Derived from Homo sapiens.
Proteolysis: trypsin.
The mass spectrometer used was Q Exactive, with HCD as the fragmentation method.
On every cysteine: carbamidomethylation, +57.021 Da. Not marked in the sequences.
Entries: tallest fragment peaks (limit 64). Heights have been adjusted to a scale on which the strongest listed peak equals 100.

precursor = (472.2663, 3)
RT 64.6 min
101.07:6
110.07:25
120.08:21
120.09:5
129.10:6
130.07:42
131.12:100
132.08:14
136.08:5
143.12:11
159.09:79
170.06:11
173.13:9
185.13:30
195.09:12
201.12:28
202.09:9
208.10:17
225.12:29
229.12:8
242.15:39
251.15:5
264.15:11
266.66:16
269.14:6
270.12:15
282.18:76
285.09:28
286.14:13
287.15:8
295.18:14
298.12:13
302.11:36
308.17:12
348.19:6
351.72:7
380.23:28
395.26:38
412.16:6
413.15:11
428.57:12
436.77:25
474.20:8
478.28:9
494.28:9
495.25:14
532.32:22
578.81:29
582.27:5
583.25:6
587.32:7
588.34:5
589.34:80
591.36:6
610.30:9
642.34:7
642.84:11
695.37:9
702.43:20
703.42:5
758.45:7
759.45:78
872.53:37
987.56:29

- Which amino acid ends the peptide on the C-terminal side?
  That is arginine (R).

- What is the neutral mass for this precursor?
  1413.777 Da. Working: subtract the proton mass 1.00728 from the m/z, then multiply by 3.

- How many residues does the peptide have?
  Length: 12 residues.

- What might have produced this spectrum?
  LQWDLGLGHLPR[+10.0083] (confidence 0.99)

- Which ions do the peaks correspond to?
  185.13 = y1, 282.18 = y2, 395.26 = y3, 532.32 = y4, 266.66 = y4^2+, 589.34 = y5, 295.18 = y5^2+, 702.43 = y6, 351.72 = y6^2+, 759.45 = y7, 380.23 = y7^2+, 872.53 = y8, 436.77 = y8^2+, 987.56 = y9, 494.28 = y9^2+, 587.32 = y10^2+, 242.15 = b2, 578.81 = y10-17^2+, 642.84 = y11-17^2+, 225.12 = b2-17, 195.09 = internal GH, 201.12 = internal DL-28, 229.12 = internal DL, 251.15 = internal HL, 286.14 = internal DLG, 302.11 = internal WD, 308.17 = internal LGH, 101.07 = imm(Q), 110.07 = imm(H), 159.09 = imm(W)

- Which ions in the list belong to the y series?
  y1, y2, y3, y4, y5, y6, y7, y8, y9 and y10.

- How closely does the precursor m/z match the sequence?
  Compared with the calculated m/z (472.2658), the error amounts to +1.0 ppm.

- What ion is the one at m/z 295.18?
  That's y5^2+ at m/z 295.18, in other words the last 5 residues (GHLPR), charge 2+.